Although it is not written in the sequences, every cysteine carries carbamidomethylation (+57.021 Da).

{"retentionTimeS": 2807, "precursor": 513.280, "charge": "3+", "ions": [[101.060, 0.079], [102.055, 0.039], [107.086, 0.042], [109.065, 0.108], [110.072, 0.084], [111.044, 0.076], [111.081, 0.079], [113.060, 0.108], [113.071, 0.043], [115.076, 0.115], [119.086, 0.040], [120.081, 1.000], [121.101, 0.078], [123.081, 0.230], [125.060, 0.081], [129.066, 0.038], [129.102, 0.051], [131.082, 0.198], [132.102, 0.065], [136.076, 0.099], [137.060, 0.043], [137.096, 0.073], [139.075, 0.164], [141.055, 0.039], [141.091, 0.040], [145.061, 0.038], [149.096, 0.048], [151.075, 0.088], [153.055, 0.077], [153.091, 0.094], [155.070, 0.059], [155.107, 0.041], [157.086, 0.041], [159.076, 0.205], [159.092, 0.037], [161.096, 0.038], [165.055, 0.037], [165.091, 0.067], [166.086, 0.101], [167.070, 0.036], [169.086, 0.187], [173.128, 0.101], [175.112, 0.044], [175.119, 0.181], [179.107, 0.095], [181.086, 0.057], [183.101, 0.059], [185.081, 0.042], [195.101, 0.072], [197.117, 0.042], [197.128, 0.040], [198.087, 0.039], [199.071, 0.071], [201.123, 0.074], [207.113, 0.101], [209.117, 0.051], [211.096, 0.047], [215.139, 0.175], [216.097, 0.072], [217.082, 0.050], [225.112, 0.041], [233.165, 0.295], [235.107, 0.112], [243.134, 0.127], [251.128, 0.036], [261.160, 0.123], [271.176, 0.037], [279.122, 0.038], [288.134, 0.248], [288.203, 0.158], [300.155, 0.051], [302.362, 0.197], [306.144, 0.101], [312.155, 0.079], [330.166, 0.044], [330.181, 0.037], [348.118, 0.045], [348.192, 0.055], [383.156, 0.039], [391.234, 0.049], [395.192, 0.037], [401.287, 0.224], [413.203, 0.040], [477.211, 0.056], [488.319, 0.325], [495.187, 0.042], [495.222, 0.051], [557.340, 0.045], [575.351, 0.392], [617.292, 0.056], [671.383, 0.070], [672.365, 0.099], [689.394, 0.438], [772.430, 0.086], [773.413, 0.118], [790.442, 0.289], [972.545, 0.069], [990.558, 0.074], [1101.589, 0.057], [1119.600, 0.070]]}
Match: ASFIESLTNSSLLR (very high)
Modified residues: none | Elemental formula: C67H112N18O23 | Cleavages seen: 11 of 13 | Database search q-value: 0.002 | Observed mass: 1536.818 Da | Residues whose order the peaks leave open: A1-S2, S6-L7
Ion assignments: imm(E) at 102.055, imm(F) at 120.081, a2 at 131.082, b2 at 159.076, internal-SL-CO at 173.128, y1 at 175.119, internal-LT-H2O at 197.128, internal-TN-H2O at 198.087, internal-ES-H2O at 199.071, internal-SL at 201.123, internal-SF-CO at 207.113, internal-LT at 215.139, internal-TN at 216.097, internal-ES at 217.082, internal-FI-CO at 233.165, internal-SF at 235.107, internal-IE at 243.134, internal-FI at 261.160, y2-NH3 at 271.176, b3-H2O at 288.134, y2 at 288.203, b3 at 306.144, internal-IES-H2O at 312.155, internal-IES at 330.166, internal-SFI-H2O at 330.181, internal-SFI at 348.192, y3 at 401.287, y4 at 488.319, y5-H2O at 557.340, y5 at 575.351, b6-H2O at 617.292, y6-H2O at 671.383, y6-NH3 at 672.365, y6 at 689.394, y7-H2O at 772.430, y7-NH3 at 773.413, y7 at 790.442, y9-H2O at 972.545, y9 at 990.558, y10-H2O at 1101.589, y10 at 1119.600

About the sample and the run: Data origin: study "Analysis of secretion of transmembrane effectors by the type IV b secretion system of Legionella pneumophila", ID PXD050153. Species of origin: Legionella pneumophila. Proteins were subjected to digestion with trypsin. Acquisition details: instrument Q Exactive, fragmentation HCD.